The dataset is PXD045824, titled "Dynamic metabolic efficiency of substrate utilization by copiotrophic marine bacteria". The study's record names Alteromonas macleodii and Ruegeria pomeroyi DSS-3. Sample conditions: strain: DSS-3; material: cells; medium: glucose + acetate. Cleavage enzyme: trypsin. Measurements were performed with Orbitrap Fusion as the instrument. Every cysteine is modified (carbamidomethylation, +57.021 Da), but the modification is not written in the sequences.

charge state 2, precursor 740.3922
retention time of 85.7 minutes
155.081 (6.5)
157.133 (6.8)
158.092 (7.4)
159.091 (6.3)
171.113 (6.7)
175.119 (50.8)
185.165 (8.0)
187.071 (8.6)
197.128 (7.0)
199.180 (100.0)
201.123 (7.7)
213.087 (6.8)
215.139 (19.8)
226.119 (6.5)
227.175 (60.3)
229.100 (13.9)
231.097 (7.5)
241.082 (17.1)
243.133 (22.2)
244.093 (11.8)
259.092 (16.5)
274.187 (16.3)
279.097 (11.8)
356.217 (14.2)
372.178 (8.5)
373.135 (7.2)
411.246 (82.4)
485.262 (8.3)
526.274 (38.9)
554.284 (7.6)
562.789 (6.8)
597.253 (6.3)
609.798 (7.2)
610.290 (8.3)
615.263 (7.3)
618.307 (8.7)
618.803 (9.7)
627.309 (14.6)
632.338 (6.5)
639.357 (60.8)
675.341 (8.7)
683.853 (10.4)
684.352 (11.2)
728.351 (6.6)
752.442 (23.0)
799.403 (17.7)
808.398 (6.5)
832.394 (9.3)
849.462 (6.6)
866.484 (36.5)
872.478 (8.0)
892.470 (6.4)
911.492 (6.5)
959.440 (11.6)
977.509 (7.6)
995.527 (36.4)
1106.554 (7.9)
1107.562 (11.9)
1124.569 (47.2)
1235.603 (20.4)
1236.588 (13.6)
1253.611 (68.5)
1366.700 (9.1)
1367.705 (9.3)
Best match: ILEEENILDHVR
Posterior probability: 0.50
Next best: ILEEENIIDHVR, probability 0.50
Observed mass: 1478.770 Da
Explained peaks under the best match: 158.092 y1-NH3; 175.119 y1; 199.180 a2; 215.139 LE-CO internal; 227.175 b2; 231.097 EE-CO internal; 241.082 EE-H2O internal; 243.133 LE internal; 244.093 EN internal; 259.092 EE internal; 274.187 y2; 356.217 b3; 372.178 LEE internal; 373.135 EEN internal; 411.246 y3; 485.262 b4; 526.274 y4; 562.789 y9^2; 618.307 y10-H2O^2; 618.803 y10-H2O^2 M+1; 627.309 y10^2; 639.357 y5; 675.341 y11-NH3^2; 683.853 y11^2; 684.352 y11^2 M+1; 728.351 b6; 752.442 y6; 849.462 y7-NH3; 866.484 y7; 977.509 y8-H2O; 995.527 y8; 1106.554 y9-H2O; 1124.569 y9; 1235.603 y10-H2O; 1236.588 y10-NH3; 1253.611 y10; 1366.700 y11; 1367.705 y11 M+1